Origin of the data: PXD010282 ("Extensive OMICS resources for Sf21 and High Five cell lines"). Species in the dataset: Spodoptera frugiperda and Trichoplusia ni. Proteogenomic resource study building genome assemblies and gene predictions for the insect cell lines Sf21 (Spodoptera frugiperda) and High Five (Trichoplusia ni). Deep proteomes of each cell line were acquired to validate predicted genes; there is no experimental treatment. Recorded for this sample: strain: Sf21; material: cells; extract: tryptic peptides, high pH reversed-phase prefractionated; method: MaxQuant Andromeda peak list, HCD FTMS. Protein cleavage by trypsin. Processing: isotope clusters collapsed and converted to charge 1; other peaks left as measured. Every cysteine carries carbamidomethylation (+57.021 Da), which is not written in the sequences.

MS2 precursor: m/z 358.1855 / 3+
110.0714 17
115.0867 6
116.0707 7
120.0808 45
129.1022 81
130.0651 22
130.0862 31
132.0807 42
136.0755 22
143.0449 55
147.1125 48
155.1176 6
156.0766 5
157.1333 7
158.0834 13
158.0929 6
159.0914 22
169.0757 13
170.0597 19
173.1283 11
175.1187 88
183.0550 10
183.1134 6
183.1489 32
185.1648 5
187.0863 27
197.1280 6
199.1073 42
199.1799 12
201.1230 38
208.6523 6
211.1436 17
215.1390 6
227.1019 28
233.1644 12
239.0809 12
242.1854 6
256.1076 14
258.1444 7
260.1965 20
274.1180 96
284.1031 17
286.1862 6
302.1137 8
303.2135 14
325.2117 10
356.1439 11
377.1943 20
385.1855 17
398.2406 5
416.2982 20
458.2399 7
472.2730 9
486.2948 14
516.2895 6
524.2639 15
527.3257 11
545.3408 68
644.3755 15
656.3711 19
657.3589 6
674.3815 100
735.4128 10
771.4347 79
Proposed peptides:
* DWPEEIKR, secure
Modifications: none
Elemental formula: C48H73N13O15
Error: -0.2 ppm
Bonds covered: 6 of 7
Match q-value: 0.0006
Peak labels:
175.1187	y1
303.2135	y2
416.2982	y3
208.6523	y3++
545.3408	y4
674.3815	y5
771.4347	y6
302.1137	b2
158.0929	y1-NH3
286.1862	y2-NH3
527.3257	y4-H2O
656.3711	y5-H2O
657.3589	y5-NH3
284.1031	b2-H2O
274.1180	a2
356.1439	int. PEE
159.0914	Imm-W